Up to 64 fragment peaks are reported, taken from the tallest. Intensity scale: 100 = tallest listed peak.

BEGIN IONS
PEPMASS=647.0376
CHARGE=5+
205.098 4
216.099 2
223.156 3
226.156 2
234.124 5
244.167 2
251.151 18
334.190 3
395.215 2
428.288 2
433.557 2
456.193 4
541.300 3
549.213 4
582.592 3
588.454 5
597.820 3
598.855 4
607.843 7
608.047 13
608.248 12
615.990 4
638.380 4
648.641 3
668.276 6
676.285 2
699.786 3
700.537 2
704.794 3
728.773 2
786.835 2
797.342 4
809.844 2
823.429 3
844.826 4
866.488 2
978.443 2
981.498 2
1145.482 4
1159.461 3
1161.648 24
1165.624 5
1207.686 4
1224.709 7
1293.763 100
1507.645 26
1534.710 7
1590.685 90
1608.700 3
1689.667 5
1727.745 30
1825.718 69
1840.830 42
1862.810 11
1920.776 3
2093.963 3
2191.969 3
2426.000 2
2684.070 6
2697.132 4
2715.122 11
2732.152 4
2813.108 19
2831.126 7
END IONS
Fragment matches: 1165.624 -> y10-H2O | 205.098 -> b2 | 541.300 -> y5 | 244.167 -> y2 | 395.215 -> y10^3 | 433.557 -> y11^3 | 226.156 -> y2-H2O
What it could be:
1. GFEEEHKDS[+79.9663]DDDS[+79.9663]S[+79.9663]DDEQEKKPEAPK (prob. 0.35)

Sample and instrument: The specimen is from Homo sapiens. The proteins were cleaved with trypsin. The measurements were made on Q Exactive HF-X. The software merged each recognised isotope cluster into one peak at charge 1.